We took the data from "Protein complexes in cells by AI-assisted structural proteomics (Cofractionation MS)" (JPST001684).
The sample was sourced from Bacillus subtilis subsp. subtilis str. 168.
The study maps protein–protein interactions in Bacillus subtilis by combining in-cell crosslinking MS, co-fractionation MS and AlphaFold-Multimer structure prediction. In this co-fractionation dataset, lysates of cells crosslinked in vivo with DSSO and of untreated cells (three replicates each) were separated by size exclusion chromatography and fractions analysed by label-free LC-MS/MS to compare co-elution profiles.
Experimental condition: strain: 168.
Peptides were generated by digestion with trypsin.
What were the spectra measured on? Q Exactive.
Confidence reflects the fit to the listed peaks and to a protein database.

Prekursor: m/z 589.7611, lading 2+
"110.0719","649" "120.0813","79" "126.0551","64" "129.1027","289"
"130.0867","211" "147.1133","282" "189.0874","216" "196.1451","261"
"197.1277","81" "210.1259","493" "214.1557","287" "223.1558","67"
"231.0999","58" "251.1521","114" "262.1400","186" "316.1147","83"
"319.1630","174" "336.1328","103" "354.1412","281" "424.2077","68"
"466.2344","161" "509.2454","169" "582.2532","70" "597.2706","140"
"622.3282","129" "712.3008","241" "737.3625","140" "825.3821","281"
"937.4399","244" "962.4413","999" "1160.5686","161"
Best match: SEHLDMFGDK
Probability: 99%
Theoretical neutral mass: 1177.5074 Da
Mass error: +0.2 ppm
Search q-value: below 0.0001
Protein: Pyruvate carboxylase (pyc, Q9KWU4)
Protein's organism: Bacillus subtilis
Observed mass: 1177.508 Da
Residues the ladder does not order: S1-E2
Peak annotations:
  147.1133 y1
  262.1400 y2
  319.1630 y3
  466.2344 y4
  597.2706 y5
  712.3008 y6
  825.3821 y7
  962.4413 y8
  354.1412 b3
  582.2532 b5
  129.1027 y1-H2O
  130.0867 y1-NH3
  336.1328 b3-H2O
  189.0874 a2
  223.1558 internal-HL-CO
  251.1521 internal-HL
  110.0719 imm. H
  120.0813 imm. F